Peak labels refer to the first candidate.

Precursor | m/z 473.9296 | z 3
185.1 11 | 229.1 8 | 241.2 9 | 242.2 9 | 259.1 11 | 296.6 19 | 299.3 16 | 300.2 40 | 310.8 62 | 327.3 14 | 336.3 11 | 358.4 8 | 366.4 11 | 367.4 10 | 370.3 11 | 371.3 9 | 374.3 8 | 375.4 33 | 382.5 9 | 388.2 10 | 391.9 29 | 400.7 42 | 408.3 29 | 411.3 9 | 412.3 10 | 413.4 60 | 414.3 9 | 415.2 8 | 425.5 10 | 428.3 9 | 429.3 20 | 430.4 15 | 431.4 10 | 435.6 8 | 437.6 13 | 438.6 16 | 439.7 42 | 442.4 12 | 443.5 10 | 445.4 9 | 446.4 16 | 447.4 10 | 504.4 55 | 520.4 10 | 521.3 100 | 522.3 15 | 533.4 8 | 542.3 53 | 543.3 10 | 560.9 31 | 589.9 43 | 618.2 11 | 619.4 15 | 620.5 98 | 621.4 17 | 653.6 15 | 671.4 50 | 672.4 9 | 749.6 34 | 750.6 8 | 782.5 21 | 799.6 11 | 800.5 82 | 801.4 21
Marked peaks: 521.3 -> b4, 620.5 -> b5, 800.5 -> y6, 310.8 -> b5(2+), 413.4 -> y3, 504.4 -> b8(2+), 542.3 -> y4, 671.4 -> y5, 400.7 -> y6(2+), 439.7 -> b7(2+), 300.2 -> y2, 749.6 -> b6, 375.4 -> b6(2+), 560.9 -> b9(2+), 408.3 -> b3, 801.4 -> y6 M+1, 621.4 -> b5 M+1, 522.3 -> b4 M+1, 185.1 -> y1, 336.3 -> y5(2+), 543.3 -> y4 M+1, 672.4 -> y5 M+1, 414.3 -> y3 M+1, 750.6 -> b6 M+1
Top candidate: R(+10.01)IQLVEEELDR(+10.01) (99%)
Chemical formula: C47[13C]12H102N10[15N]8O21
Precursor mass error: +2.6 ppm
Explained intensity: 64%
Backbone bonds with an ion: 8 of 10
Measured neutral mass: 1418.767 Da

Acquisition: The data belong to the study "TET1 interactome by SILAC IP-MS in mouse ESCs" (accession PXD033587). The biological source of the sample is Mus musculus. The study asks whether TET1 has catalytic activity-independent functions at bivalent genes in mouse embryonic stem cells by mapping its protein interactome. FLAG-tagged TET1 immunoprecipitates were compared with empty-vector immunoprecipitates by SILAC, in two label-swapped biological replicates. The sample: material: embryonic stem cells; silac mix: empty vector IP (light) vs Tet1 FLAG IP (heavy). The digestion used trypsin. Instrument: LTQ Orbitrap Velos; fragmentation: CID. The fragment scans are low resolution (about ±0.5 m/z).